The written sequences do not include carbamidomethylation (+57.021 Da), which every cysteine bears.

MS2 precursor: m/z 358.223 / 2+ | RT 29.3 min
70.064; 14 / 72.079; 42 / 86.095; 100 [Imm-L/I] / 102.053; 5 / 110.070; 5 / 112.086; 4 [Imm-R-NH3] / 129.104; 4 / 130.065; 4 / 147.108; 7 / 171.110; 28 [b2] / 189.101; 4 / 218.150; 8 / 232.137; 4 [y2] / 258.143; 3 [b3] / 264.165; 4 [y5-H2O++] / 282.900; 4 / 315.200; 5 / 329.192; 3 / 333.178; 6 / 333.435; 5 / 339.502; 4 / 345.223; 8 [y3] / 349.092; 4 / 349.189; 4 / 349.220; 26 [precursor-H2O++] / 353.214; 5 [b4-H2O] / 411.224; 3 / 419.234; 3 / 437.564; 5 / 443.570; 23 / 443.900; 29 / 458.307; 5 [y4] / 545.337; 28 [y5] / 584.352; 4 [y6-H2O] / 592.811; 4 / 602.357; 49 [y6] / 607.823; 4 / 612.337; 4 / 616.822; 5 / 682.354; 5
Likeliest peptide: IGSIIGR
Confidence in the match: 65%
Not ruled out: LGSILGR (25%)

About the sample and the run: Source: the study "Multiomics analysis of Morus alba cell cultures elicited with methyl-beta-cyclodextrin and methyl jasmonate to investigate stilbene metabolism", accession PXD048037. Species: Morus alba. The sample: material: suspension culture cells; extract: total protein, phenol extraction, tryptic digest; time: 24 h. enzyme=trypsin. Which instrument and fragmentation? 6550 iFunnel Q-TOF LC/MS and CID.